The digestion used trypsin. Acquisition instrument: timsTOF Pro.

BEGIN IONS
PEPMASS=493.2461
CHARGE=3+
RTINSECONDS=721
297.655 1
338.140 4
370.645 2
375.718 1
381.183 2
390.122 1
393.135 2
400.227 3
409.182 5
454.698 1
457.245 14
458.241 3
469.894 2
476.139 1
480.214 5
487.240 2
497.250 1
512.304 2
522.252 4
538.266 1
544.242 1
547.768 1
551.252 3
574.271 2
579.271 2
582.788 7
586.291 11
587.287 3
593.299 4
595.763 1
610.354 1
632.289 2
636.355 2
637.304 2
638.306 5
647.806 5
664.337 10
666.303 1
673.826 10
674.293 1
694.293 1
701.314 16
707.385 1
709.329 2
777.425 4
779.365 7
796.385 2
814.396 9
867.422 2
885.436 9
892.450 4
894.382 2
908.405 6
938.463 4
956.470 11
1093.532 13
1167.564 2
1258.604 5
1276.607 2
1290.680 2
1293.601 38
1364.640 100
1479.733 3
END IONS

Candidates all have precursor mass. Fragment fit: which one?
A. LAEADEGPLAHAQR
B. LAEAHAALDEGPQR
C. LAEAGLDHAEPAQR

The answer is B, LAEAHAALDEGPQR. The counts of b and y ions that match are 4 for A, 15 for B and 4 for C.

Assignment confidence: 0.99
Fragment matches: y3 400.23 | internal AEAH 409.18 | y4 457.25 | prec-H2O+++ 487.24 | y10-H2O++ 538.27 | y11-NH3++ 574.27 | b12-H2O++ 579.27 | y11++ 582.79 | y5 586.29 | b6 593.30 | y12-H2O++ 638.31 | b7 664.34 | y13-H2O++ 673.83 | y6 701.31 | b8 777.43 | y7-H2O 796.39 | y7 814.40 | y8-H2O 867.42 | y8 885.44 | b9 892.45 | y9-H2O 938.46 | y9 956.47 | y10 1093.53 | y12 1293.60 | y13 1364.64